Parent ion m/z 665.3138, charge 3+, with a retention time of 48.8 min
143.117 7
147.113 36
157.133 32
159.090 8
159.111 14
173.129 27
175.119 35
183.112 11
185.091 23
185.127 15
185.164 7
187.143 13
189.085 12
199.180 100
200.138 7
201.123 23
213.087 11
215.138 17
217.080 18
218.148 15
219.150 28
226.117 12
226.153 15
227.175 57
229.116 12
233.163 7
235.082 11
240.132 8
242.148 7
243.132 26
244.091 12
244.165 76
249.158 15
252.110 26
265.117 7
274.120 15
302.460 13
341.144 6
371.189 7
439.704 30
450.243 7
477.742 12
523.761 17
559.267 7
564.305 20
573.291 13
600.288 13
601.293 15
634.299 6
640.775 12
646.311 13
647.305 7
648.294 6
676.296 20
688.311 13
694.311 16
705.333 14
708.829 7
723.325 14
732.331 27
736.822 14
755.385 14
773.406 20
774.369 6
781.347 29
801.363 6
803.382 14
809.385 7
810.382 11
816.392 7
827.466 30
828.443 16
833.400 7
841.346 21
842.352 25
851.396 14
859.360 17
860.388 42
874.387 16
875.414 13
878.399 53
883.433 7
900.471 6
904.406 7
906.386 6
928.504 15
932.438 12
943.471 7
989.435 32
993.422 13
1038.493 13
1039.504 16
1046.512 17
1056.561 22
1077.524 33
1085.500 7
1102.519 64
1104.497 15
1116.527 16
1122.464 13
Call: SEVKDITVEDPSEDFQR (0.99)
Mods: none | Precursor error: -4.0 ppm | Backbone bonds with an ion: 10 of 16 | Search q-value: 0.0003 | Species: Nasonia vitripennis | Measured neutral mass: 1992.920 Da
Identified fragments: 175.119 (y1) | 189.085 (a2) | 217.080 (b2) | 439.704 (y7²⁺) | 450.243 (y3) | 559.267 (b5) | 676.296 (y5-H2O) | 694.311 (y5) | 755.385 (b7-H2O) | 773.406 (b7) | 781.347 (y6) | 860.388 (y7-H2O) | 878.399 (y7) | 993.422 (y8) | 1116.527 (b10) | 1122.464 (y9)
Probably co-isolated: LILEQMQNDPK, 2+, precursor 664.85. Ions: 147.113 (y1) | 227.175 (b2) | 244.165 (y2) | 601.293 (y5) | 732.331 (y6) | 989.435 (y8) | 1102.519 (y9)

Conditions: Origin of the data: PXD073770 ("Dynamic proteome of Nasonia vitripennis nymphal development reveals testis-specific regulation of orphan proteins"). Species of origin: Nasonia vitripennis. enzyme=trypsin. Note that the instrument was Q Exactive HF.